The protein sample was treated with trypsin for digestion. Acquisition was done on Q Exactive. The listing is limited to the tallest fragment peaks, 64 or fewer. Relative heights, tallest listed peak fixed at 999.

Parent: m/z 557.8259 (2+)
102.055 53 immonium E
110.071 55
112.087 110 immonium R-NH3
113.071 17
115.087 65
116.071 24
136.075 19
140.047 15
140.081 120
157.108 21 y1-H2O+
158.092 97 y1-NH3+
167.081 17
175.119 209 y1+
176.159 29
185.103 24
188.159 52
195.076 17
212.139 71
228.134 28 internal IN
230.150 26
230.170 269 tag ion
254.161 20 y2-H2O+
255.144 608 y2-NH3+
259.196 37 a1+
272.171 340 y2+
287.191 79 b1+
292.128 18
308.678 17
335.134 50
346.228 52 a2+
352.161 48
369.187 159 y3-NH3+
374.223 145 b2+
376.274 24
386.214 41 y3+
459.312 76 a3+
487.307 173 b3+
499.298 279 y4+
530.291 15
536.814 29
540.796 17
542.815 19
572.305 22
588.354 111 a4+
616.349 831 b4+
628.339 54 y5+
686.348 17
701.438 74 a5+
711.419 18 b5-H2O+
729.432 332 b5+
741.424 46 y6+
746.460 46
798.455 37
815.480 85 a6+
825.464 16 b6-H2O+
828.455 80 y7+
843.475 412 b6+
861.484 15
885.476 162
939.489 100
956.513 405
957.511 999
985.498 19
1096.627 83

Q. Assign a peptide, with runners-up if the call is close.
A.
- [+229.1629]-GSIEINPR - almost certain, 99%

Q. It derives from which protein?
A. Enoyl reductase (ER) domain-containing protein (NEMVEDRAFT_v1g130055, A7SSL9), residues 214 to 221.

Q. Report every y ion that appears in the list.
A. y1, y2, y3, y4, y5, y6 and y7.

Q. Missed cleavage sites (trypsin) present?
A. No, none.

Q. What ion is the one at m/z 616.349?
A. m/z 616.349: b4+, the first 4 residues (GSIE), charge 1+.